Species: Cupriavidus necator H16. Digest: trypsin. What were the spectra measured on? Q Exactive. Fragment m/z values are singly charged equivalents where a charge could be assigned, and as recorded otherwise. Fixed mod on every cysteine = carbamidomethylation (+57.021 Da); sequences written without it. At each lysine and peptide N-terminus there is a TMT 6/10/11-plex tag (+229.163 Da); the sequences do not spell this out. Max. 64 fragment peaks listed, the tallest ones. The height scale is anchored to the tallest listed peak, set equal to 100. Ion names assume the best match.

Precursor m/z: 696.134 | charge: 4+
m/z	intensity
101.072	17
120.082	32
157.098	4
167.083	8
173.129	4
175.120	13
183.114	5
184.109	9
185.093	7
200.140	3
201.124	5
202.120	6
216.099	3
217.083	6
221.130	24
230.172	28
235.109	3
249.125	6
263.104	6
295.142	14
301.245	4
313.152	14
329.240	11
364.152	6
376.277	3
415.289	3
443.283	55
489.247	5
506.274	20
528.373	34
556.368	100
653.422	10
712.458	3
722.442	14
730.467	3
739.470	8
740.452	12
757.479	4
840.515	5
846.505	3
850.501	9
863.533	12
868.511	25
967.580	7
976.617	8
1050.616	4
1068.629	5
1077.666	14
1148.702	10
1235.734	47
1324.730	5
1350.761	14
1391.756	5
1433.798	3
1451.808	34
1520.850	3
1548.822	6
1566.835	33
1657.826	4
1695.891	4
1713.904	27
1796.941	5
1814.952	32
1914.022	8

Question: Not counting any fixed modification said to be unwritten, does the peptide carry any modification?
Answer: No, none.

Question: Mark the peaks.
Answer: 175.120 -> y1 +R, 506.274 -> y4 +PSF, 863.533 -> y5 +K, 976.617 -> y6 +I, 1077.666 -> y7 +T, 1148.702 -> y8 +A, 1235.734 -> y9 +S, 1350.761 -> y10 +D, 1451.808 -> y11 +T, 1566.835 -> y12 +D, 1713.904 -> y13 +F, 1814.952 -> y14 +T, 1914.022 -> y15 +V, 329.240 -> b1 +V, 443.283 -> b2 +N, 556.368 -> b3 +I, 653.422 -> b4 +P, 740.452 -> b5 +S, 868.511 -> b6 +Q, 967.580 -> b7 +V, 1068.629 -> b8 +T, 489.247 -> y4-NH3, 846.505 -> y5-NH3, 1433.798 -> y11-H2O, 1548.822 -> y12-H2O, 1695.891 -> y13-H2O, 1796.941 -> y14-H2O, 722.442 -> b5-H2O, 850.501 -> b6-H2O, 1050.616 -> b8-H2O, 301.245 -> a1, 415.289 -> a2, 528.373 -> a3, 712.458 -> a5, 840.515 -> a6, 157.098 -> int PS-CO, 167.083 -> int PS-H2O, 173.129 -> int VT-CO, 183.114 -> int VT-H2O, 185.093 -> int PS, 201.124 -> int VT, 216.099 -> int SQ, 217.083 -> int DT, 221.130 -> int TF-CO, 235.109 -> int SF, 249.125 -> int TF, 263.104 -> int FD, 295.142 -> int PSQ-H2O, 313.152 -> int PSQ, 364.152 -> int TFD, 101.072 -> imm Q, 120.082 -> imm F, 230.172 -> tag ion

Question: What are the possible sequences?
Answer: VNIPSQVTFDTDSATIKPSFR - very strong, 99%

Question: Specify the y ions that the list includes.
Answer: y1, y4, y5, y6, y7, y8, y9, y10, y11, y12, y13, y14 and y15.

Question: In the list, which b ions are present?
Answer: b1, b2, b3, b4, b5, b6, b7 and b8.

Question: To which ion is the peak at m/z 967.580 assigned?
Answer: For m/z 967.580, the assignment is b7: the first 7 residues (VNIPSQV), charge 1+.